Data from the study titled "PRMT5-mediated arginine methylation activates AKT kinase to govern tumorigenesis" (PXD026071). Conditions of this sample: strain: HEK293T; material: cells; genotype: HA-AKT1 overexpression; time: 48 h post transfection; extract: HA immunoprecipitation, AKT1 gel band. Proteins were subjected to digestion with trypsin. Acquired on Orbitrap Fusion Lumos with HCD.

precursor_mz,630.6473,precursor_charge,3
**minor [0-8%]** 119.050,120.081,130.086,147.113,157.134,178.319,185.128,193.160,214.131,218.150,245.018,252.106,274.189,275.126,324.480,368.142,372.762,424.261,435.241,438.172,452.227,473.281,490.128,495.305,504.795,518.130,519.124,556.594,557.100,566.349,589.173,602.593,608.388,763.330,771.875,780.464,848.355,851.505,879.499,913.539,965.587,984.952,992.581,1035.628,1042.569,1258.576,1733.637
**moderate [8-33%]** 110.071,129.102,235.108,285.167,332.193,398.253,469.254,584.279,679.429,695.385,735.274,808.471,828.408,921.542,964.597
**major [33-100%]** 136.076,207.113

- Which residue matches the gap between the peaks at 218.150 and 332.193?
  The step is 114.043; asparagine (N) has residue mass 114.043 and matches it.

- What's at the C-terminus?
  Lysine (K).

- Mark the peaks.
  * 147.113 = y1 +K
* 218.150 = y2 +A
* 332.193 = y3 +N
* 469.254 = y4 +H
* 584.279 = y5 +D
* 735.274 = y6 +C(triox)
* 368.142 = y6++
* 848.355 = y7 +L
* 1258.576 = y11
* 771.875 = y14++ +AGR
* 828.408 = y15++ +L
* 235.108 = b2 +YA
* 913.539 = b9
* 1042.569 = b10 +E
* 129.102 = y1-H2O
* 130.086 = y1-NH3
* 452.227 = y4-NH3
* 207.113 = a2
* 157.134 = internal AL-CO
* 185.128 = internal AL
* 214.131 = internal GR
* 285.167 = internal AGR
* 398.253 = internal LAGR
* 438.172 = internal DHNA
* 518.130 = internal C(triox)DHN
* 110.071 = imm H
* 136.076 = imm Y

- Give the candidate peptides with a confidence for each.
  YALAGRPLAELC(triox)DHNAK (probable, 90%)

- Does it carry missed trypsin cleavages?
  No, none.